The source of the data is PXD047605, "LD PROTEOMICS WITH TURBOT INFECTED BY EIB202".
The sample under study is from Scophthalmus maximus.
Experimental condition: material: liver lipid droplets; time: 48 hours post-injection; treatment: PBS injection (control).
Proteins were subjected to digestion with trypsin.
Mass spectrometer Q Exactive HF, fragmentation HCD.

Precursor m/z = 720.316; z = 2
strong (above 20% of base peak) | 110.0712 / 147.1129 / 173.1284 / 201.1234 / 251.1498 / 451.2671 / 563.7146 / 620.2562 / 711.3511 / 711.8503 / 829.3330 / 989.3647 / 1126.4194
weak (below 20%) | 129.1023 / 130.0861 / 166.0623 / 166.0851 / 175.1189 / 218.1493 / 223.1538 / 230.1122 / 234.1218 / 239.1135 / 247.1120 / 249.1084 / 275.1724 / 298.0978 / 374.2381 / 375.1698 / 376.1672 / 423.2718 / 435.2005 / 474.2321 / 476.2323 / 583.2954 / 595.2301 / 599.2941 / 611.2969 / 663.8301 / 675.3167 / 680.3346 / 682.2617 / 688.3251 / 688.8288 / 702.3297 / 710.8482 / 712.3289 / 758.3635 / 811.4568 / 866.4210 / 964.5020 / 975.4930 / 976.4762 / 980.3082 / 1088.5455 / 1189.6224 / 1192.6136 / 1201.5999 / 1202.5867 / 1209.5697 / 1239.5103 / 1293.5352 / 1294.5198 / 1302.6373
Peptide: SLLHC[Carbamidomethyl]FSC[Carbamidomethyl]C[Carbamidomethyl]GAK
Match confidence: 0.99
Cleavages seen: 10 of 11 | Neutral mass: 1438.617 Da | Residues whose order the peaks leave open: S1-L2
Peak assignments: H immonium (110.0712) | y1-H2O+ (129.1023) | y1-NH3+ (130.0861) | y1+ (147.1129) | a2+ (173.1284) | b2+ (201.1234) | y2+ (218.1493) | int. LH-CO (223.1538) | int. LH (251.1498) | y3+ (275.1724) | int. HC[Carbamidomethyl] (298.0978) | a4+ (423.2718) | y4+ (435.2005) | b4+ (451.2671) | y9++ (563.7146) | y5+ (595.2301) | b5+ (611.2969) | y10++ (620.2562) | y6+ (682.2617) | b6+ (758.3635) | y7+ (829.3330) | y8+ (989.3647) | y9+ (1126.4194) | y10+ (1239.5103) | b11+ (1293.5352)